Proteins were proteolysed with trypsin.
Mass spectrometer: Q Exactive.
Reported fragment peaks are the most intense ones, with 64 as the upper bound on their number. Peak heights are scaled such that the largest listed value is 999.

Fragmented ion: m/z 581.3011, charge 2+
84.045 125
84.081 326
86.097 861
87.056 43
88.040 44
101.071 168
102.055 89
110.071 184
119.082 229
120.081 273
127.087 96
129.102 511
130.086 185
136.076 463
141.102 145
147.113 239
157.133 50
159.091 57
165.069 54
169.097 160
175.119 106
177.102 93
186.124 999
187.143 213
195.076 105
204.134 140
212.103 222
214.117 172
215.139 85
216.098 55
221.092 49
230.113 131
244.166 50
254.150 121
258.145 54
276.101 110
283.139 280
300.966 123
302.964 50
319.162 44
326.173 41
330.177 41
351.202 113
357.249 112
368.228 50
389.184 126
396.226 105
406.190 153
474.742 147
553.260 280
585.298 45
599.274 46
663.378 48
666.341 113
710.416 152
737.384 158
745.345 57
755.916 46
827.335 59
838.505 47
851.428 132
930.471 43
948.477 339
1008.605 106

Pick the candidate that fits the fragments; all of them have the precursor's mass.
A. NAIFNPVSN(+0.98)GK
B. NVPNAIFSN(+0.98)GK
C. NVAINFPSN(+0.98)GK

Choice B (NVPNAIFSN(+0.98)GK). Compare the matched b and y ions: 4 for A, 11 for B and 7 for C.

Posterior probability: 0.99
Annotation: y1+ (147.113), y2+ (204.134), y3+ (319.162), y4+ (406.190), y5+ (553.260), y6+ (666.341), y7+ (737.384), y8+ (851.428), y9+ (948.477), y9++ (474.742), b2+ (214.117), y1-H2O+ (129.102), y1-NH3+ (130.086), y9-H2O+ (930.471), a1+ (87.056), a2+ (186.124), internal PN (212.103), internal PNA (283.139), internal PNAI (396.226), immonium K-NH3 (84.081), immonium L/I (86.097), immonium F (120.081)